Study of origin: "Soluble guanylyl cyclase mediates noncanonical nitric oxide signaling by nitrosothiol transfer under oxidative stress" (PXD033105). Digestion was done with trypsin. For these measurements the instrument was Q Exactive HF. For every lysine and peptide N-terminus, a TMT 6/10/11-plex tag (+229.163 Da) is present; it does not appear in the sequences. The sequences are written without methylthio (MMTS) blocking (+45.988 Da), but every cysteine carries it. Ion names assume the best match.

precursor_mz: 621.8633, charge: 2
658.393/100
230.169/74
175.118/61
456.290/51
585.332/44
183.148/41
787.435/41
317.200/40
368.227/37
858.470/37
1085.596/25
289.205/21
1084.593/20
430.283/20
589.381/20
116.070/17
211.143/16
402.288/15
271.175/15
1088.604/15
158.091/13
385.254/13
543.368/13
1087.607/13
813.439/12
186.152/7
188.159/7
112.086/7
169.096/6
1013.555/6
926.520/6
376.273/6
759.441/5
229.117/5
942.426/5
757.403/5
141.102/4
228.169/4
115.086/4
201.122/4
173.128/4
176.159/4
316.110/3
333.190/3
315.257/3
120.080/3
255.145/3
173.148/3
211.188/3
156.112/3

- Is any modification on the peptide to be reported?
  No.

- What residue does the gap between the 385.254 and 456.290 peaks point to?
  Observed difference: 71.036. Matching residue: alanine (A). Residue mass: 71.037.

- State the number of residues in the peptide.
  It has 9 residues.

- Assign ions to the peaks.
  y1 = 175.12 | y3 = 385.25 | y4 = 456.29 | y5 = 585.33 | y7 = 813.44 | y8 = 926.52 | b1 = 317.20 | b2 = 430.28 | b3 = 543.37 | b4 = 658.39 | b5 = 787.44 | b6 = 858.47 | y1-NH3 = 158.09 | y2-NH3 = 271.18 | y3-NH3 = 368.23 | a1 = 289.21 | a2 = 402.29 | a5 = 759.44 | int(AP-CO) = 141.10 | int(AP) = 169.10 | int(PL-CO) = 183.15 | int(LD-CO) = 201.12 | int(PL) = 211.14 | int(LD) = 229.12 | int(DEA) = 316.11 | Imm-R-NH3 = 112.09 | whole tag = 230.17

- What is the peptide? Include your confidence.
  SILDEAPLR (confidence 0.99)

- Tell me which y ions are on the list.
  y1, y3, y4, y5, y7 and y8.